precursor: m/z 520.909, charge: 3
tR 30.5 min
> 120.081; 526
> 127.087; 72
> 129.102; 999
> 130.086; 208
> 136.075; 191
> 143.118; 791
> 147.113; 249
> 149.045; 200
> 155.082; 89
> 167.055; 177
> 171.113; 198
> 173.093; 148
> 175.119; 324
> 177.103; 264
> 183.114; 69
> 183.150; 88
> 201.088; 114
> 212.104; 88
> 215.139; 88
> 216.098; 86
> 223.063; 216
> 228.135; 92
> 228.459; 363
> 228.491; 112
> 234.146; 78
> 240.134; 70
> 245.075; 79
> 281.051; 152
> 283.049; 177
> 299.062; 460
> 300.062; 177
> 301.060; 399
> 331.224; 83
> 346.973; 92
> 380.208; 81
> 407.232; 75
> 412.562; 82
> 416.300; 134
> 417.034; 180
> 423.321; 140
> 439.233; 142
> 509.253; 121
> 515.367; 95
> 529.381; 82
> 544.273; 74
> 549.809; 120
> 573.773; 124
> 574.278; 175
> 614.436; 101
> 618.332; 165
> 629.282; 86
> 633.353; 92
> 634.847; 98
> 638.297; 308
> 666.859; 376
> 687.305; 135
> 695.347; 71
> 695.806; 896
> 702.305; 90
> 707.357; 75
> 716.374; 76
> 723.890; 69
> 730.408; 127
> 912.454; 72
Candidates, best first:
- AVDEEEEAVEERR: firm
PTMs: none
Formula: C62H101N19O28
Calculated mass: 1559.7063 Da
Explained intensity: 28%
Backbone bonds with an ion: 7 of 12
Organism: Homo sapiens
Labelled peaks: a2 143.118, b2 171.113, y1 175.119, y2 331.224, y6^2 380.208, y8^2 509.253, y9^2 573.773, y9^2 M+1 574.278, y10-18^2 629.282, y10^2 638.297, y11-17^2 687.305, y11^2 695.806

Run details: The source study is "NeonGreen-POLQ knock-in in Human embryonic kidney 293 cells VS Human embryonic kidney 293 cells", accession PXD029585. Species sampled: Homo sapiens. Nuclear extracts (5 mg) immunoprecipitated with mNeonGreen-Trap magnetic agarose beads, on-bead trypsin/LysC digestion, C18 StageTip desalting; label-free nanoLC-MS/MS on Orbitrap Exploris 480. Digestion: trypsin. Setup: Orbitrap Exploris 480, HCD.